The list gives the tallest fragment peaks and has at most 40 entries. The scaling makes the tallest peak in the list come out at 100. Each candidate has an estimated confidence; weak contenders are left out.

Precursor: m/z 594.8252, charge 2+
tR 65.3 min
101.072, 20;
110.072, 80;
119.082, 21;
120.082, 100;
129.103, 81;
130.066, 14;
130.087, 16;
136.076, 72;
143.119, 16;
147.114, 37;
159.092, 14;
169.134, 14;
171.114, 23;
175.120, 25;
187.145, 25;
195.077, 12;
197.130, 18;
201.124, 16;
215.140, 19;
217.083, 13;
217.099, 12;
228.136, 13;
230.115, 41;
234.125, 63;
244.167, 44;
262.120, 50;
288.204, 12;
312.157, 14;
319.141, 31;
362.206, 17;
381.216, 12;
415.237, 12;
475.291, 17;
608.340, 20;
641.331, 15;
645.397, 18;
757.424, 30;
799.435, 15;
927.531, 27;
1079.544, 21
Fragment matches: 147.11 (y1), 244.17 (y2), 757.42 (y7), 927.53 (y9), 262.12 (b2), 319.14 (b3), 129.10 (y1-H2O), 130.09 (y1-NH3), 234.13 (a2), 228.14 (internal GIG), 101.07 (imm Q), 120.08 (imm F)
Putative IDs:
- NFGIGQSIQPK, 0.99
Modifications: none | Formula: C53H85N15O16 | Monoisotopic mass: 1187.6299 Da | Precursor error: +5.0 ppm | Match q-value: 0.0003

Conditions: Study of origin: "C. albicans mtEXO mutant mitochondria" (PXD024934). This one is from Candida albicans. The study examines how loss of the main mitochondrial RNA-degrading complex (mtEXO) changes the mitochondrial proteome of Candida albicans. Proteins from mitochondria isolated from mutant and control strains were compared by LC-MS/MS. Sample conditions: material: isolated mitochondria; extract: FASP trypsin digest. Proteolysis was carried out with trypsin. Data were collected with HCD fragmentation on LTQ Orbitrap Elite.